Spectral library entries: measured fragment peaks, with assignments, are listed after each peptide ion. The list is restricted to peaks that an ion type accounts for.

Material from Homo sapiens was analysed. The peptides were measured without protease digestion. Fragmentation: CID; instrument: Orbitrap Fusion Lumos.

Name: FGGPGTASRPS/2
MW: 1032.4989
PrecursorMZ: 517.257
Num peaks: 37
177.102 2 a2
203.103 34 y2
205.097 10 b2
262.118 13 b3
300.658 12 y6-H2O^2+
313.150 4 internal GPGT
315.177 20 internal ASR
329.169 2 y7-H2O^2+
359.203 21 y3
377.695 66 y8-H2O^2+
386.701 88 y8^2+
388.198 8 a5
398.180 8 b5-H2O
406.206 76 y9-H2O^2+
407.203 8 b9-H2O^2+
412.230 2 internal ASRP
415.211 100 y9^2+
416.190 14 b5
434.717 16 y10-H2O^2+
443.721 5 y10^2+
446.235 81 y4
455.730 5 b10-H2O^2+
464.735 6 b10^2+
499.229 60 b6-H2O
570.267 35 b7-H2O
588.276 8 b7
600.312 5 y6-H2O
618.320 47 y6
657.332 5 y7-H2O
675.344 19 y7
754.386 12 y8-H2O
772.395 27 y8
811.405 5 y9-H2O
813.398 7 b9-H2O
829.418 16 y9
831.411 77 b9
886.434 10 y10
Estimated confidence: 0.99

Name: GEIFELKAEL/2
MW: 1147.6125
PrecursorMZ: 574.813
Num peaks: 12
460.276 27 y4
481.782 9 y8^2+
500.757 8 b9-NH3^2+
509.266 27 b9^2+
689.349 33 b6
702.399 30 y6
817.443 9 b7
849.471 47 y7
870.467 8 b8-H2O
888.473 9 b8
962.553 11 y8
1017.522 100 b9
Estimated confidence: 0.99

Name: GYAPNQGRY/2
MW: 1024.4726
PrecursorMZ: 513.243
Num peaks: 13
193.097 34 a2
221.092 23 b2
292.129 30 b3
367.682 76 y6^2+
395.202 10 y3
403.200 91 y7^2+
413.702 10 b8-H2O^2+
422.708 9 b8^2+
631.282 3 b6
637.305 5 y5
734.357 100 y6
805.394 25 y7
844.404 11 b8
Estimated confidence: 0.99

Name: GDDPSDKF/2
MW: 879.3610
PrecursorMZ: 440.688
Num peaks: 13
166.086 37 y1
173.055 11 b2
270.071 7 b3-H2O
288.082 56 b3
294.181 7 y2
297.149 9 y5^2+
354.663 49 y6^2+
496.238 20 y4
587.195 11 b6
593.293 100 y5
697.278 20 b7-H2O
708.319 65 y6
715.285 49 b7
Estimated confidence: 0.99